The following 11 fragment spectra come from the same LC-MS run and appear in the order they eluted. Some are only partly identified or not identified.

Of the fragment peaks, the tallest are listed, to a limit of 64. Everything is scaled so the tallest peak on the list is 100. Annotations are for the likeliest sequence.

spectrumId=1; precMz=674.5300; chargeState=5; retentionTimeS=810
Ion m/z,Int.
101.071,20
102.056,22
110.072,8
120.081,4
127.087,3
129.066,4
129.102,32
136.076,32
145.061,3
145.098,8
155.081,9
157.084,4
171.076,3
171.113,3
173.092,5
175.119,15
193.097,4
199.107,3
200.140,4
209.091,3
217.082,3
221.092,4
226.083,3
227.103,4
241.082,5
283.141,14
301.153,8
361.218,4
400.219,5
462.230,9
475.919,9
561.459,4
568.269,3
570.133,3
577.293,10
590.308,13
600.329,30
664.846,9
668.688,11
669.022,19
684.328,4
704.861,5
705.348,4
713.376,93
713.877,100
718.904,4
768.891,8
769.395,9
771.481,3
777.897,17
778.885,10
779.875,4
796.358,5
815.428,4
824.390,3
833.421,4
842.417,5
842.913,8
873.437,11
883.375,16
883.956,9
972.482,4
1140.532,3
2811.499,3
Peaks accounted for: 175.119 y_1+ | 361.218 y_3+ | 577.293 y_5+ | 705.348 y_6+ | 873.437 y_8+ | 600.329 y_11++ | 664.846 y_12++ | 713.376 y_13++ | 475.919 y_13+++ | 777.897 y_14++ | 842.417 y_15++ | 173.092 b_2+ | 301.153 b_3+ | 400.219 b_4+ | 815.428 b_8+ | 778.885 b_15++ | 842.913 b_16++ | 704.861 y_13-NH3++ | 768.891 y_14-H2O++ | 769.395 y_14-NH3++ | 833.421 y_15-H2O++ | 155.081 b_2-H2O+ | 283.141 b_3-H2O+ | 568.269 b_6-H2O+ | 145.098 a_2+ | 171.113 internal TP-CO | 199.107 internal TP | 209.091 internal EP-H2O | 217.082 internal ES | 227.103 internal EP | 101.071 imm(Q) | 102.056 imm(E) | 713.877 y_13++ isotope
Proposed sequence: ATQVGEKTPKDESANQEEPEARVPAQSESVR isolated at M+1 - likely; or ATQVGEKTPKDESANQ(+0.98)EEPEARVPAQSESVR - long shot
A deamidated peptide is hard to tell from a heavier isotope of the unmodified one.

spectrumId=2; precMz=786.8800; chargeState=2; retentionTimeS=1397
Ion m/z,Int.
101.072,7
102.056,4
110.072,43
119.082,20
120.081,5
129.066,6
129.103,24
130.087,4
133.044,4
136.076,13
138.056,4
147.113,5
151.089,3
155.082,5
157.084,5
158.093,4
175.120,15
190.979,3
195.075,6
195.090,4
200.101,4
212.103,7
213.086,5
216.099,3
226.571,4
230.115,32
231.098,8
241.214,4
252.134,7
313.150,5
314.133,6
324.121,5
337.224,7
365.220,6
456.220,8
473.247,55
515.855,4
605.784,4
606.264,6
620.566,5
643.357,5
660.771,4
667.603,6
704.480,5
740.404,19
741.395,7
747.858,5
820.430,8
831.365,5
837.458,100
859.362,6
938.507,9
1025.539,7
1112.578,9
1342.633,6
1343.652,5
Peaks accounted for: 175.120 y_1+ | 473.247 y_5+ | 643.357 y_7+ | 740.404 y_8+ | 837.458 y_9+ | 938.507 y_10+ | 1025.539 y_11+ | 1112.578 y_12+ | 230.115 b_2+ | 158.093 y_1-NH3+ | 456.220 y_5-NH3+ | 820.430 y_9-NH3+ | 212.103 b_2-H2O+ | 213.086 b_2-NH3+ | 313.150 b_3-H2O+ | 314.133 b_3-NH3+ | 155.082 internal PG | 231.098 internal TE | 252.134 internal PPG | 365.220 internal PPGI | 101.072 imm(Q) | 102.056 imm(E)
Proposed sequence: TQTESSTPPGIPGGSR isolated at M+1 - toss-up; or TQ(+0.98)TESSTPPGIPGGSR - toss-up
A deamidated peptide is hard to tell from a heavier isotope of the unmodified one.

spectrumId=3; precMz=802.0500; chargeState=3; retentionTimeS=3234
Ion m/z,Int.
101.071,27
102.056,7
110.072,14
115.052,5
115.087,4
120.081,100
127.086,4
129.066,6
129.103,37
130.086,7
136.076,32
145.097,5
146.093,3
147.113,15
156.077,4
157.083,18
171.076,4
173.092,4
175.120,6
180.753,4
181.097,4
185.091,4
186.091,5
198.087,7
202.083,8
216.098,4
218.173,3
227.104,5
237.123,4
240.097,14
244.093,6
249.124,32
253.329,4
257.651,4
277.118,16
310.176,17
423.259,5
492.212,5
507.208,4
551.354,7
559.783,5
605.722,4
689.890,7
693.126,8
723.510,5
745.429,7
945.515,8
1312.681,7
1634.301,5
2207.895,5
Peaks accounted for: 147.113 y_1+ | 310.176 y_2+ | 423.259 y_3+ | 551.354 y_4+ | 745.429 y_6+ | 945.515 y_8+ | 277.118 b_2+ | 492.212 b_4+ | 129.103 y_1-H2O+ | 130.086 y_1-NH3+ | 249.124 a_2+ | 198.087 internal QS-H2O | 202.083 internal SN | 216.098 internal QS | 101.071 imm(Q) | 102.056 imm(E) | 110.072 imm(H) | 120.081 imm(F) | 136.076 imm(Y)
Proposed sequence: FEQSASNFYQQQAEGHKLYK isolated at M+1 - very likely

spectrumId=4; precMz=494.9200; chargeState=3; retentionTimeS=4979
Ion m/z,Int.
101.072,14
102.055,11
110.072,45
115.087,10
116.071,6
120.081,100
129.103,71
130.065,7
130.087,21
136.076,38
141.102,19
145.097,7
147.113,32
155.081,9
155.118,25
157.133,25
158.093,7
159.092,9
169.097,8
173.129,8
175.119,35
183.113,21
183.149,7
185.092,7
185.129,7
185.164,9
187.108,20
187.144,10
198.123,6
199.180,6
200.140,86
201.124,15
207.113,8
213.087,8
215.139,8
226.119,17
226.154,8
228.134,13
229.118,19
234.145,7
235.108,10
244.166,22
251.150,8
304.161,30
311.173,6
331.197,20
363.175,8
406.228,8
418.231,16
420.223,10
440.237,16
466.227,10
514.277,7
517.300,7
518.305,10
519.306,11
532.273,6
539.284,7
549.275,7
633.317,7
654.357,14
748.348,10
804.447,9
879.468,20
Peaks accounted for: 147.113 y_1+ | 234.145 y_2+ | 331.197 y_3+ | 418.231 y_4+ | 517.300 y_5+ | 654.357 y_6+ | 879.468 y_8+ | 440.237 y_8++ | 229.118 b_2+ | 129.103 y_1-H2O+ | 130.087 y_1-NH3+ | 201.124 a_2+ | 363.175 internal PQH | 549.275 internal PQHVS | 101.072 imm(Q) | 110.072 imm(H) | 120.081 imm(F)
Proposed sequence: N(+0.98)ILDFPQHVSPSK - likely; or NILDFPQHVSPSK isolated at M+1 - long shot

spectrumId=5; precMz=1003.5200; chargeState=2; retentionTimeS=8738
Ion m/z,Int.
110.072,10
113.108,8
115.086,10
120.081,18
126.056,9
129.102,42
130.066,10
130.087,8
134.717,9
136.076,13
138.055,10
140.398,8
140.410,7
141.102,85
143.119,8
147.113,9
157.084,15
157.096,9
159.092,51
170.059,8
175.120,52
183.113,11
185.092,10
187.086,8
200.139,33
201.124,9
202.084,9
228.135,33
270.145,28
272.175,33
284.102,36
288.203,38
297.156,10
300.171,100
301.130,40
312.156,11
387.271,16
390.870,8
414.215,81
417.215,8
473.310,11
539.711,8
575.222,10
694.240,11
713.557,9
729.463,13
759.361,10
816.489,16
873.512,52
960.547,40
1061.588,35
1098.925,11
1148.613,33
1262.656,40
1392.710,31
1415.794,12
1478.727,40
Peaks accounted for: 175.120 y_1+ | 288.203 y_2+ | 387.271 y_3+ | 729.463 y_6+ | 816.489 y_7+ | 873.512 y_8+ | 960.547 y_9+ | 1061.588 y_10+ | 1148.613 y_11+ | 1262.656 y_12+ | 1478.727 y_14+ | 300.171 b_2+ | 414.215 b_3+ | 272.175 a_2+ | 183.113 internal LS-H2O | 200.139 internal NL-CO | 201.124 internal LS | 202.084 internal NS | 228.135 internal NL | 301.130 internal WN | 159.092 imm(W)
Proposed sequence: IWNLSENSTSGSTQLVLR isolated at M+1 - very likely

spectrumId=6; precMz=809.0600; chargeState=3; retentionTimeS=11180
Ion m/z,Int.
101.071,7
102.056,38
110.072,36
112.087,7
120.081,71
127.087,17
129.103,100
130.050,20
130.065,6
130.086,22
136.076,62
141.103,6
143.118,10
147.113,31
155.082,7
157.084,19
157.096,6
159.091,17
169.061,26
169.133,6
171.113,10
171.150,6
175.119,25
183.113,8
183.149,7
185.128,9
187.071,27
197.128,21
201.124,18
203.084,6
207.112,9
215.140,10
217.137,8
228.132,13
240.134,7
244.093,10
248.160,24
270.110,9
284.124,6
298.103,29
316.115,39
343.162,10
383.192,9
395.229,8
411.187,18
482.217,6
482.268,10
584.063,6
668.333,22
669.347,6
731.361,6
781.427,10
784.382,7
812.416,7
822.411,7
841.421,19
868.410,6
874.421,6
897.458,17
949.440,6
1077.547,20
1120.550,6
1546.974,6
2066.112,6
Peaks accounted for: 147.113 y_1+ | 248.160 y_2+ | 395.229 y_3+ | 668.333 y_5+ | 781.427 y_6+ | 784.382 y_13++ | 187.071 b_2+ | 316.115 b_3+ | 129.103 y_1-H2O+ | 130.086 y_1-NH3+ | 169.061 b_2-H2O+ | 298.103 b_3-H2O+ | 411.187 b_4-H2O+ | 102.056 a_1+ | 143.118 internal LG-CO | 157.096 internal GV | 171.113 internal LG | 185.128 internal IA | 203.084 internal AM | 228.132 internal LGG | 343.162 internal GVGE | 120.081 imm(F) | 159.091 imm(W)
Proposed sequence: EGEIAMLGGVGEEN(+0.98)EKLWSFTK - toss-up; or EGEIAMLGGVGEENEKLWSFTK isolated at M+1 - long shot
A deamidated peptide is hard to tell from a heavier isotope of the unmodified one.

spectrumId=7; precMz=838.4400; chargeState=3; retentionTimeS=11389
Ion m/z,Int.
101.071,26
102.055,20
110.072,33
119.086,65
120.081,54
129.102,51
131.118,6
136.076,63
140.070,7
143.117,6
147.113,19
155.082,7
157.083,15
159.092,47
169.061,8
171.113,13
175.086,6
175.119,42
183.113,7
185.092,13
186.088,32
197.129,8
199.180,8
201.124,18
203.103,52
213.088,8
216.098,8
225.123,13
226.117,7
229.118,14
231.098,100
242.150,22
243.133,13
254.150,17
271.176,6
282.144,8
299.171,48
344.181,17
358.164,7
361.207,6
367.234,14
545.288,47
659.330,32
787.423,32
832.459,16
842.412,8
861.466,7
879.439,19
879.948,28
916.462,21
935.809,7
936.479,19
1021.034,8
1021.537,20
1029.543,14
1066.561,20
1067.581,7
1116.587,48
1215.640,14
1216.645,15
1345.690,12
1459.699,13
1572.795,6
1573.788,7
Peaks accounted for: 175.119 y_1+ | 545.288 y_4+ | 659.330 y_5+ | 787.423 y_6+ | 916.462 y_7+ | 1029.543 y_8+ | 1116.587 y_9+ | 1215.640 y_10+ | 1459.699 y_12+ | 1572.795 y_13+ | 879.439 y_15++ | 1021.034 y_18++ | 231.098 b_2+ | 344.181 b_3+ | 271.176 y_2-NH3+ | 842.412 y_14-NH3++ | 213.088 b_2-H2O+ | 203.103 a_2+ | 299.171 internal LQG | 101.071 imm(Q) | 102.055 imm(E) | 879.948 y_15++ isotope | 1021.537 y_18++ isotope | 1216.645 y_10+ isotope | 1573.788 y_13+ isotope
Proposed sequence: TELQGLIGQLDEVSLEKNPC(+57.02)IR isolated at M+1 - likely; or TELQGLIGQ(+0.98)LDEVSLEKNPC(+57.02)IR - long shot

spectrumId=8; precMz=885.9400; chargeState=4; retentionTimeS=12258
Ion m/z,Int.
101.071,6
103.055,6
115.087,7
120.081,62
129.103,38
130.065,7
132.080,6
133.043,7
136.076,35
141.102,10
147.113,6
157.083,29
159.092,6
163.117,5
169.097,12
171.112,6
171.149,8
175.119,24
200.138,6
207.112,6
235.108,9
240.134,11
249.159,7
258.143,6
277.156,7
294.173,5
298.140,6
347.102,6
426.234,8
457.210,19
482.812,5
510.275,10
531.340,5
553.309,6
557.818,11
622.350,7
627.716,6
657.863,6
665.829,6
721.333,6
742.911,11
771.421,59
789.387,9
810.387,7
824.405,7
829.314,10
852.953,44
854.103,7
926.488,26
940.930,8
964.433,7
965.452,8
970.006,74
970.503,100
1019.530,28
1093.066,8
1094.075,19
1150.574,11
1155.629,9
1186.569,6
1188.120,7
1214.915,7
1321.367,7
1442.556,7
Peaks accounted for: 175.119 y_1+ | 557.818 y_10++ | 622.350 y_11++ | 657.863 y_12++ | 742.911 y_14++ | 771.421 y_15++ | 852.953 y_16++ | 926.488 y_17++ | 970.006 y_18++ | 1019.530 y_19++ | 1093.066 y_20++ | 1150.574 y_21++ | 258.143 b_2+ | 824.405 b_8+ | 240.134 b_2-H2O+ | 141.102 internal PA-CO | 169.097 internal PA | 171.112 internal GL | 207.112 internal SF-CO | 235.108 internal SF | 298.140 internal PAE | 347.102 internal C(+57.02)AD | 101.071 imm(Q) | 120.081 imm(F) | 133.043 imm(C(cam)) | 136.076 imm(Y) | 970.503 y_18++ isotope
Proposed sequence: EKTPAPAEGQC(+57.02)ADFVSFYGGLAETAQRAELLGR isolated at M+1 - very likely

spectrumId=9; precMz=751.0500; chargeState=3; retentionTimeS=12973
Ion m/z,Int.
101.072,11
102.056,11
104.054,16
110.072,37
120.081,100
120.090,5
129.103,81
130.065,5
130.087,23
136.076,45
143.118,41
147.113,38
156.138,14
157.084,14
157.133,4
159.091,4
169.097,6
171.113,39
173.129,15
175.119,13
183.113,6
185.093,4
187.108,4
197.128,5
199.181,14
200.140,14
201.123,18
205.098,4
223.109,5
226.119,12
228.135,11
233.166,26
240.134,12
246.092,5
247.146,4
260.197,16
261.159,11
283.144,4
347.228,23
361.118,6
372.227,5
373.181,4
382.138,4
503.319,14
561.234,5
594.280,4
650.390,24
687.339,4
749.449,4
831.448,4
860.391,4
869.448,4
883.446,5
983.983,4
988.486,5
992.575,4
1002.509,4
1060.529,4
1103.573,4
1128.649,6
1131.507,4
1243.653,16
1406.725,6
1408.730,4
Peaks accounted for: 147.113 y_1+ | 260.197 y_2+ | 347.228 y_3+ | 503.319 y_5+ | 650.390 y_6+ | 749.449 y_7+ | 1128.649 y_10+ | 1243.653 y_11+ | 1406.725 y_12+ | 883.446 y_15++ | 171.113 b_2+ | 129.103 y_1-H2O+ | 130.087 y_1-NH3+ | 1060.529 y_19-H2O++ | 143.118 a_2+ | 169.097 internal VS-H2O | 173.129 internal LS-CO | 183.113 internal LS-H2O | 187.108 internal VS | 201.123 internal LS | 205.098 internal FG | 247.146 internal VF | 382.138 internal DHE | 102.056 imm(E) | 104.054 imm(M) | 110.072 imm(H) | 120.081 imm(F) | 136.076 imm(Y)
Proposed sequence: LGLSDMN(+0.98)LYDHELVFGVSLK - very likely

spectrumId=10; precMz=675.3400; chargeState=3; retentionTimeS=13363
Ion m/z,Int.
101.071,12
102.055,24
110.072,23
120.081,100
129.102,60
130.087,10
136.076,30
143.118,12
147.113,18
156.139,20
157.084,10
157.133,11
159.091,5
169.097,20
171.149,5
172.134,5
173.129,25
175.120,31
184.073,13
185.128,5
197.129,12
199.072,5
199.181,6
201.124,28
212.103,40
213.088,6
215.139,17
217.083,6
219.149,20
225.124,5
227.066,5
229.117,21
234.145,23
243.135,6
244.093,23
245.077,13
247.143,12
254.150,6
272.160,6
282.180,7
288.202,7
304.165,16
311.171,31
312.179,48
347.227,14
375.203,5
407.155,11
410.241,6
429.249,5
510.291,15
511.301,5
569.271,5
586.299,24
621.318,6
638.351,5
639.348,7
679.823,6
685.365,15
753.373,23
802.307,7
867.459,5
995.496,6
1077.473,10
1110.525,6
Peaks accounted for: 147.113 y_1+ | 234.145 y_2+ | 347.227 y_3+ | 510.291 y_4+ | 638.351 y_5+ | 753.373 y_6+ | 995.496 y_8+ | 1110.525 y_9+ | 247.143 b_2+ | 304.165 b_3+ | 375.203 b_4+ | 586.299 b_6+ | 685.365 b_7+ | 129.102 y_1-H2O+ | 130.087 y_1-NH3+ | 621.318 y_5-NH3+ | 311.171 y_5-NH3++ | 569.271 b_6-NH3+ | 219.149 a_2+ | 407.155 internal DQY | 410.241 internal PNVV | 101.071 imm(Q) | 102.055 imm(E) | 120.081 imm(F) | 136.076 imm(Y)
Proposed sequence: VFGAPNVVEDEIDQYLSK isolated at M+1 - very likely

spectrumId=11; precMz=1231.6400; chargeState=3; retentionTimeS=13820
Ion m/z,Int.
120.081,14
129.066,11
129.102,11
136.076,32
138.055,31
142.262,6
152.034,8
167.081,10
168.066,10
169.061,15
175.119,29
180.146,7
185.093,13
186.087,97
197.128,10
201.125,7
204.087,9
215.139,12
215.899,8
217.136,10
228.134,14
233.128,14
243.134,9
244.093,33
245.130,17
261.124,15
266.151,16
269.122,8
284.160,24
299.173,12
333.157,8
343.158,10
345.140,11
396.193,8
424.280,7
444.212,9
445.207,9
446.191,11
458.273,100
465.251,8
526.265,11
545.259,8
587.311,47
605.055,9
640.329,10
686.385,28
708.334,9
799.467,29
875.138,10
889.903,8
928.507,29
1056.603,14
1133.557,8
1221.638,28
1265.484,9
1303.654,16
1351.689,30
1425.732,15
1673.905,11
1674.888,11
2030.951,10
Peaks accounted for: 175.119 y_1+ | 458.273 y_4+ | 587.311 y_5+ | 686.385 y_6+ | 799.467 y_7+ | 928.507 y_8+ | 1056.603 y_9+ | 1673.905 y_14+ | 1221.638 y_21++ | 1351.689 y_23++ | 186.087 b_2+ | 299.173 b_3+ | 169.061 b_2-NH3+ | 167.081 internal PS-H2O | 185.093 internal PS | 197.128 internal PV | 215.139 internal LT | 217.136 internal FP-CO | 228.134 internal QV | 233.128 internal PY-CO | 243.134 internal EL | 244.093 internal DQ | 245.130 internal FP | 261.124 internal PY | 266.151 internal PSV-H2O | 284.160 internal PSV | 343.158 internal DQV | 345.140 internal TDQ | 444.212 internal TDQV | 445.207 internal PYPS | 640.329 internal PSVLNE | 120.081 imm(F) | 136.076 imm(Y)
Proposed sequence: GQLTTDQVFPYPSVLNEEQTQFLKELVEPVSR isolated at M+1 - very likely

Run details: The sample was prepared from Homo sapiens. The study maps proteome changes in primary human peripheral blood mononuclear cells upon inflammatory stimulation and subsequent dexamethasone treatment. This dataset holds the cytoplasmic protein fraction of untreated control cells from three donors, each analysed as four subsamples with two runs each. Sample conditions: material: peripheral blood mononuclear cells; treatment: untreated control; extract: cytoplasmic proteins; method: LC-MS/MS, Q Exactive. Proteins were digested with trypsin. Which fragmentation method? HCD.